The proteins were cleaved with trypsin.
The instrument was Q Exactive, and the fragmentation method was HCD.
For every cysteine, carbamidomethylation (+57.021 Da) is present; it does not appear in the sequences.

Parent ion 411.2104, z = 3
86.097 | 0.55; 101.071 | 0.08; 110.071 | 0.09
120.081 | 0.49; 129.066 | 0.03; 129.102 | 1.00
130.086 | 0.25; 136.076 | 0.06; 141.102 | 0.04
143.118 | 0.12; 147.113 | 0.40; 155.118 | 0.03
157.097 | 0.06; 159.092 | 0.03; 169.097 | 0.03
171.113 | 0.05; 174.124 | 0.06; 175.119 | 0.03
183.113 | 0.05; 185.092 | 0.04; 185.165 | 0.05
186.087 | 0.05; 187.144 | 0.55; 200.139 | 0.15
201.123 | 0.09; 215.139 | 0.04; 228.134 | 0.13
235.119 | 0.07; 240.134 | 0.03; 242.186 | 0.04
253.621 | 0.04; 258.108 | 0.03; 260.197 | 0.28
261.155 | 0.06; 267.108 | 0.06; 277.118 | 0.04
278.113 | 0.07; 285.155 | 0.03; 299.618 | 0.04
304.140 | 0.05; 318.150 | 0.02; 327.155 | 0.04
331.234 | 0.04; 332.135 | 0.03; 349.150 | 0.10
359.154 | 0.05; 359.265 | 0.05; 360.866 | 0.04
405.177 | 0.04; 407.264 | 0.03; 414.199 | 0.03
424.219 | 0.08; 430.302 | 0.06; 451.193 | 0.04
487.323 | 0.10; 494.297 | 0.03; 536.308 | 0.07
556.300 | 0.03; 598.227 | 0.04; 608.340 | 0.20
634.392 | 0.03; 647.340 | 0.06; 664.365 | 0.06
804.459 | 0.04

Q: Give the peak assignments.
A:
147.113 y1 +K
260.197 y2 +L
359.265 y3 +V
430.302 y4 +A
487.323 y5 +G
634.392 y6 +F
185.092 b2 +SP
451.193 b4 +HE
598.227 b5 +M[Oxidation]
299.618 b5++
129.102 y1-H2O
130.086 y1-NH3
242.186 y2-H2O
304.140 b3-H2O
157.097 a2
228.134 internal GAV
86.097 Imm-L/I
110.071 Imm-H
120.081 Imm-F

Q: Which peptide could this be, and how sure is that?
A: SPHEM[Oxidation]FGAVLK
P(correct): 0.99